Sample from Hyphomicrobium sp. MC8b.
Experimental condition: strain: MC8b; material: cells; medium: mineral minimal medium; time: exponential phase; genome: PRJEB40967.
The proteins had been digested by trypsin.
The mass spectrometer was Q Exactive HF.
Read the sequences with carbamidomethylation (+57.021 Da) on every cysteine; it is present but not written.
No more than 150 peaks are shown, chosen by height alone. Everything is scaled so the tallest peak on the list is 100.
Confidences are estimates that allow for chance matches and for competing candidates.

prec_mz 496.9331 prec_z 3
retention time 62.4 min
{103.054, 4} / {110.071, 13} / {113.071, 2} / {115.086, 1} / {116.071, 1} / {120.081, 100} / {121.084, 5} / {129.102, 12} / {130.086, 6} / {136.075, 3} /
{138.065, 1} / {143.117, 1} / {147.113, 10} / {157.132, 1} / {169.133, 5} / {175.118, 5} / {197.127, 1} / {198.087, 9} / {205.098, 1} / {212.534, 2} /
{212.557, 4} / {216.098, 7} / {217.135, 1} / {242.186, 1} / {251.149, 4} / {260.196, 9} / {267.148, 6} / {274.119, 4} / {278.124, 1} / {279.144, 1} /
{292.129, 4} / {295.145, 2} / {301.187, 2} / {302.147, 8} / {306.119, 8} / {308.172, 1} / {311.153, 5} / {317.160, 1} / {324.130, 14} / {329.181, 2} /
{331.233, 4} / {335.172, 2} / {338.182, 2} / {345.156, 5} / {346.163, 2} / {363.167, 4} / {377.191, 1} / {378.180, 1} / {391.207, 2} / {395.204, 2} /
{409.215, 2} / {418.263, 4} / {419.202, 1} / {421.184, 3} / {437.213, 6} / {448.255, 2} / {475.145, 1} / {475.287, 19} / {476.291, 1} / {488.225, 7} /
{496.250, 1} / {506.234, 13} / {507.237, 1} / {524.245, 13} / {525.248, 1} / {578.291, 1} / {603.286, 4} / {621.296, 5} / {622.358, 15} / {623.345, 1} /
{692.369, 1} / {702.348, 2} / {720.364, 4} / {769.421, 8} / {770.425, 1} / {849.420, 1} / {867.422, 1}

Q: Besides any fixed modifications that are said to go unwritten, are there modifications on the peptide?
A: Nope.

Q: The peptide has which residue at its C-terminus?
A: K, lysine.

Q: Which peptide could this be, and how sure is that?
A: EGHLSPVFFGSALK
How sure: 99%
Other possibilities: none close

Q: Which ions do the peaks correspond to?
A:
147.113: y1
260.196: y2
331.233: y3
418.263: y4
475.287: y5
622.358: y6
769.421: y7
324.130: b3
437.213: b4
524.245: b5
621.296: b6
311.153: b6 2+
720.364: b7
129.102: y1-H2O
130.086: y1-NH3
242.186: y2-H2O
306.119: b3-H2O
419.202: b4-H2O
506.234: b5-H2O
603.286: b6-H2O
302.147: b6-H2O 2+
702.348: b7-H2O
849.420: b8-H2O
496.250: a5
692.369: a7
169.133: internal PV-CO
197.127: internal PV
198.087: internal GSA-H2O
205.098: internal FG
216.098: internal GSA
251.149: internal HL
267.148: internal FF-CO
274.119: internal FGS-H2O
292.129: internal FGS
295.145: internal FF
308.172: internal GHL
329.181: internal GSAL
338.182: internal HLS
363.167: internal FGSA
395.204: internal GHLS
110.071: immonium H
120.081: immonium F
121.084: immonium F M+1
476.291: y5 M+1
507.237: b5-H2O M+1
525.248: b5 M+1
770.425: y7 M+1